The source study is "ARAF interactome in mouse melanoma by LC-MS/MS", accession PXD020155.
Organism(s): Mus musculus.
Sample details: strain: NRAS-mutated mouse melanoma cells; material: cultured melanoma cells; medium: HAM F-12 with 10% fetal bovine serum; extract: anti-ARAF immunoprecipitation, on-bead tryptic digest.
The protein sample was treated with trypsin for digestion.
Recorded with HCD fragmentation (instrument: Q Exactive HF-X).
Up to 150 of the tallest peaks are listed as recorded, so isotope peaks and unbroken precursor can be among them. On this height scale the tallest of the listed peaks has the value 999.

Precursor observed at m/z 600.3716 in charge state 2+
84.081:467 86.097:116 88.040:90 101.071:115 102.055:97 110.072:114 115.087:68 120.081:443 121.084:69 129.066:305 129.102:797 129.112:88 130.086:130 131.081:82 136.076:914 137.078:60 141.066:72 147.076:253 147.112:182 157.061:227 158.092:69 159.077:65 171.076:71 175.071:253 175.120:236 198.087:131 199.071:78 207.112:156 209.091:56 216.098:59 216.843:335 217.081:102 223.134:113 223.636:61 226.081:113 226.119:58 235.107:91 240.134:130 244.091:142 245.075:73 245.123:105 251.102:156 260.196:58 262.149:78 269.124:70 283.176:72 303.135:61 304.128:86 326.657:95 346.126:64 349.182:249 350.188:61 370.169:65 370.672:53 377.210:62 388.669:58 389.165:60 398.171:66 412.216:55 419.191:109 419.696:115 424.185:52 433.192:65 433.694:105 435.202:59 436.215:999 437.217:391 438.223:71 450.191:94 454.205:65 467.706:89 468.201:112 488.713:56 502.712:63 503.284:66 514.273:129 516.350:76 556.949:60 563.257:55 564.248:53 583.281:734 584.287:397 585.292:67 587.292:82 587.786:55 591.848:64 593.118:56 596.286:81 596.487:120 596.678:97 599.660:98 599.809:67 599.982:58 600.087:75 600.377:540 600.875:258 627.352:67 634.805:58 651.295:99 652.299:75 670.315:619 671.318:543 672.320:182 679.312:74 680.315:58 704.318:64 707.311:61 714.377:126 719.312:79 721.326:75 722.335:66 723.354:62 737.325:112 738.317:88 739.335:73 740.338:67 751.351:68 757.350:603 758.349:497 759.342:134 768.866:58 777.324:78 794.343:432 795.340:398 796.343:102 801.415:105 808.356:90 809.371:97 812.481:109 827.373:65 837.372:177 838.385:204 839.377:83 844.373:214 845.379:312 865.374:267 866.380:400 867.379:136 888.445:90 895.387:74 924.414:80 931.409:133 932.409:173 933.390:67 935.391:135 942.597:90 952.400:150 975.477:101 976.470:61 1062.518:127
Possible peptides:
* KEAEIIKQLK | good
Calculated monoisotopic mass: 1198.7285 Da | Mass error: +0.1 ppm | Backbone bonds with an ion: 5 of 9 | Species: Mus musculus | Observed mass: 1198.729 Da | Residues whose order the peaks leave open: K1-E2, A3-I6
Fragment assignments:
- imm K-NH3, 84.081
- imm L/I, 86.097
- imm Q, 101.071
- imm E, 102.055
- y(1)-H2O, 129.102
- y(1)-NH3, 130.086
- y(1), 147.112
- b(2)-H2O, 240.134
- y(2), 260.196
- y(4), 516.350
- precursor-NH3^2, 591.848
- b(7), 812.481
- y(8), 942.597
Probably co-isolated: DYRQSSGASSSSFSSSR/3 at m/z 599.27, with y(1) 175.120, y(2) 262.149, y(3) 349.182, b(3) 435.202, y(4) 436.215, b(4) 563.257, y(5) 583.281, y(6) 670.315, b(6) 737.325, y(7) 757.350, b(7) 794.343, b(8) 865.374, y(9) 931.409